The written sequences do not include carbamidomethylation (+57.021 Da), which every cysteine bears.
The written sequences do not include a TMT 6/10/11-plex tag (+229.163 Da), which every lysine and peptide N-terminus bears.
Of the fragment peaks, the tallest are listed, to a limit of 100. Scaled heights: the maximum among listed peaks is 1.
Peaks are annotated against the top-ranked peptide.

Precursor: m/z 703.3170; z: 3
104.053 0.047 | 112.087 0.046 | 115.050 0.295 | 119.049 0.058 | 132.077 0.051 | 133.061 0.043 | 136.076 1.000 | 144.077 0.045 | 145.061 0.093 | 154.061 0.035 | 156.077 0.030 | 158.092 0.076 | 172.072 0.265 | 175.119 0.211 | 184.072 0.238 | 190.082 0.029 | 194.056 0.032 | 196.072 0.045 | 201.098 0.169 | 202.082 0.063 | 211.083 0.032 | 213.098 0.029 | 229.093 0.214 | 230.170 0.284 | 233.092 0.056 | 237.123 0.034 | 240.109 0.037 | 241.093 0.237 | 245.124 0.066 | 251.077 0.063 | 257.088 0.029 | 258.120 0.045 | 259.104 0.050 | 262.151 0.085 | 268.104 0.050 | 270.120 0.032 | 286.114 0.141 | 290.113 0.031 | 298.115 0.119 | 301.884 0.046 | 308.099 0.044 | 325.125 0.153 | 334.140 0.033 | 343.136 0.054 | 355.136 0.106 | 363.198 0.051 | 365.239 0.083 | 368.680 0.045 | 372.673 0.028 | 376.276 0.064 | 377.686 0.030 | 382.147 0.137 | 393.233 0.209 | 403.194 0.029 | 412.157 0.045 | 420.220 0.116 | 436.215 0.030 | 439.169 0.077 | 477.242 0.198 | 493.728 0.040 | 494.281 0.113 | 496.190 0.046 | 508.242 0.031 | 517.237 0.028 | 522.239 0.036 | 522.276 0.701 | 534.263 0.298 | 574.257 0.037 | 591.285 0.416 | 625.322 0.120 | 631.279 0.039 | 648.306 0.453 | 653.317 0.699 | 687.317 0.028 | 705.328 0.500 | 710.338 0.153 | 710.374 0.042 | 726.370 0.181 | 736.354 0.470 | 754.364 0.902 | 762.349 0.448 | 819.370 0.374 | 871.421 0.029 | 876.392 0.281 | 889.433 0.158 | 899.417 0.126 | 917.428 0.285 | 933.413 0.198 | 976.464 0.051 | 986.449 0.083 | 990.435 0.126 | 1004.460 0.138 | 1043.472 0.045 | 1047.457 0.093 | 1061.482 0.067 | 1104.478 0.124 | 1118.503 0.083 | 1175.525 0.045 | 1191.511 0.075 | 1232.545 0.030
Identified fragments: 175.119 (y1 +R), 262.151 (y2 +S), 363.198 (y3 +T), 420.220 (y4 +G), 477.242 (y5 +G), 534.263 (y6 +G), 591.285 (y7 +G), 648.306 (y8 +G), 705.328 (y9 +G), 762.349 (y10 +G), 819.370 (y11 +G), 876.392 (y12 +G), 933.413 (y13 +G), 990.435 (y14 +G), 1047.457 (y15 +G), 1104.478 (y16 +G), 1191.511 (y17 +S), 393.233 (b1 +Y), 522.276 (b2 +E), 653.317 (b3 +M), 754.364 (b4 +T), 917.428 (b5 +Y), 1004.460 (b6 +S), 1061.482 (b7 +G), 1118.503 (b8 +G), 1175.525 (b9 +G), 1232.545 (b10 +G), 158.092 (y1-NH3), 245.124 (y2-NH3), 403.194 (y4-NH3), 517.237 (y6-NH3), 574.257 (y7-NH3), 631.279 (y8-NH3), 687.317 (y9-H2O), 372.673 (y10-H2O^2+), 736.354 (b4-H2O), 899.417 (b5-H2O), 986.449 (b6-H2O), 1043.472 (b7-H2O), 365.239 (a1), 494.281 (a2), 625.322 (a3), 726.370 (a4), 889.433 (a5), 976.464 (a6), 115.050 (int(GG)), 145.061 (int(SG)), 172.072 (int(GGG)), 184.072 (int(SGG-H2O)), 202.082 (int(SGG)), 229.093 (int(GGGG)), 259.104 (int(SGGG)), 104.053 (imm M), 112.087 (imm R-NH3), 136.076 (imm Y), 230.170 (intact tag)
Best hit: YEMTYSGGGGGGGGGGGGGTSR
Assignment confidence: 99%
Also possible: none in contention
Calculated monoisotopic mass: 2106.9228 Da
Precursor mass error: +3.0 ppm
Backbone bonds with an ion: 21 of 21
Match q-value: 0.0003
Taxon: Mus musculus
Neutral mass: 2106.929 Da

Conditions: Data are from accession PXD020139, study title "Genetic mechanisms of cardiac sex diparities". The sample comes from Mus musculus. Hearts lysed with or without subcellular fractionation, reduced (TCEP), alkylated (CAM), methanol/chloroform precipitated, trypsin digested, TMT 10-plex labelled (adult) or label-free (e9.5), StageTip or high-pH reversed-phase fractionated into 10 fractions, LC-MS/MS on Q Exactive HF. Recorded for this sample: material: heart; mixed conditions: sexes and strains or genotypes in one TMT set; fraction: 3. The protein sample was treated with trypsin for digestion. Setup: Q Exactive HF, HCD.